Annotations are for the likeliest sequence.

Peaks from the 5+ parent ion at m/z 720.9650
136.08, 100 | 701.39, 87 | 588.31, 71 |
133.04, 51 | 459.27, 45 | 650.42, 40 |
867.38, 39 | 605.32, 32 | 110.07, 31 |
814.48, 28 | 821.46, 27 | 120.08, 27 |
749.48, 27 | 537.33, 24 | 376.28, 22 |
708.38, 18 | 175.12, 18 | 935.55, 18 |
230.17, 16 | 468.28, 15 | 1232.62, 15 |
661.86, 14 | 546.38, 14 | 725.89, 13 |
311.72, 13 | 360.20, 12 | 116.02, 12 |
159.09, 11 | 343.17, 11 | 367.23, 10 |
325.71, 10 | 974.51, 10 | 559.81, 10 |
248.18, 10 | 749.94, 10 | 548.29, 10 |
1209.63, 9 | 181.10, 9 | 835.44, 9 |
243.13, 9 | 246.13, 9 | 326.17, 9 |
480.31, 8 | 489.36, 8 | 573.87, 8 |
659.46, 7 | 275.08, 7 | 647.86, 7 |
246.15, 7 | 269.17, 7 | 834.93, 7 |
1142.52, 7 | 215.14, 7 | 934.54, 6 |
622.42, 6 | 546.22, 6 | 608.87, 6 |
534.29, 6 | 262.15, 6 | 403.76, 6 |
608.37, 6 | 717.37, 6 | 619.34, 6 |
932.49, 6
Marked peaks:
mz,ion
110.07,immonium H
120.08,immonium F
133.04,immonium C(cam)
136.08,immonium Y
175.12,y1
215.14,int(IE-CO)
230.17,tag ion
243.13,int(IE)
246.15,y2
269.17,b3++
275.08,int(C[Carbamidomethyl]N)
325.71,b4++
343.17,y3-NH3
360.20,y3
367.23,b1
403.76,b6++
459.27,y4
468.28,b7++
480.31,b2
537.33,b3
546.22,int(PTSME)
548.29,b8++
588.31,y5
605.32,b9++
622.42,a4
650.42,b4
661.86,b10++
701.39,y6
725.89,b11++
749.48,b5
814.48,y7
834.93,b13++
835.44,b13++ iso1
935.55,b7
974.51,y8
1209.63,b9
1232.62,b20++
Suggested sequence: [TMT6plex]-HLGIVGEC[Carbamidomethyl]NIQFALHPTSMEYC[Carbamidomethyl]IIEVNAR, 99%
Mods: a TMT 6/10/11-plex tag on the N-terminus, carbamidomethylation on C8 and carbamidomethylation on C22
Elemental formula: C155[13C]4H251N42[15N]O46S3
Calculated mass: 3599.7890 Da
Bond coverage: 21 of 28
Protein match: Carbamoyl-phosphate synthase [ammonia], mitochondrial (Cps1, Q8C196)
Organism: Mus musculus
Observed mass: 3599.789 Da

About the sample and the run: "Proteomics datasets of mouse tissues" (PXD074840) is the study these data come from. The sample derives from Mus musculus. Experimental condition: strain: C57BL/6N; sex: male and female mixed in TMT set. For digestion, trypsin was used. Peptides were fragmented with HCD and the spectra were recorded on Orbitrap Exploris 240.